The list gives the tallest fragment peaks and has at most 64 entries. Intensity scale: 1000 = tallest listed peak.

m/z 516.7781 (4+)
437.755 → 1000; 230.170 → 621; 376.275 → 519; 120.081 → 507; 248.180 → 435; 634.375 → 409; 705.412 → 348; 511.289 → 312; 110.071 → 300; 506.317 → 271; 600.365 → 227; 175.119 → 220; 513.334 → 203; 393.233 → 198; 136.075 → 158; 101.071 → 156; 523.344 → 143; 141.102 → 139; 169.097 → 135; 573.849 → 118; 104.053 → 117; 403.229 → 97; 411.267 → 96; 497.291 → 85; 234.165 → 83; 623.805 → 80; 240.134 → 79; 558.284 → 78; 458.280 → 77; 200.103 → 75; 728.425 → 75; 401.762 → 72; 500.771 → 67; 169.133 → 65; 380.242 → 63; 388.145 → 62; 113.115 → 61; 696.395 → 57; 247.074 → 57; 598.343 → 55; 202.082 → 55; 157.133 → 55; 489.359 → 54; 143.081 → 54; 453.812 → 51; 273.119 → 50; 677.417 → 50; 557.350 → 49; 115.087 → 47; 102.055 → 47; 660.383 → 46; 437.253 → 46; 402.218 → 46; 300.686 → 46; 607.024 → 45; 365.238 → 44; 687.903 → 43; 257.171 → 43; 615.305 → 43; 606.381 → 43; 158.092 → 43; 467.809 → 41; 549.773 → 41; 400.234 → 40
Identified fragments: 376.28 = y1, 513.33 = y2, 257.17 = y2^2, 600.37 = y3, 300.69 = y3^2, 728.43 = y4, 400.23 = y5^2, 500.77 = y7^2, 558.28 = y8^2, 623.81 = y9^2, 393.23 = b1, 506.32 = b2, 634.38 = b3, 705.41 = b4, 549.77 = y8-17^2, 365.24 = a1, 606.38 = a3, 677.42 = a4, 273.12 = internal SNA, 388.15 = internal DSNA, 101.07 = immonium Q, 104.05 = immonium M, 110.07 = immonium H, 136.08 = immonium Y, 230.17 = tag ion
ID: [TMT6plex]-YLQAIMDSNAQSHK[TMT6plex] - 99%
Mods: a TMT 6/10/11-plex tag on the N-terminus and a TMT 6/10/11-plex tag on K14
Molecular formula: C84[13C]8H148N22[15N]2O27S
Theoretical neutral mass: 2063.0876 Da
Precursor error: -2.1 ppm
Intensity explained: 47%
Cleavages seen: 12 of 13
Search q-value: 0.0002
Protein match: Phosphatidylinositol-3,5-bisphosphate 3-phosphatase MTMR2 (Mtmr2, Q9Z2D1)
Taxon: Mus musculus
Residues the ladder does not order: S8-N9

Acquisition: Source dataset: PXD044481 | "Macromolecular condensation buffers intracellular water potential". The biological source of the sample is Mus musculus. Proteolysis was carried out with trypsin. The instrument was Q Exactive, and the fragmentation method was HCD.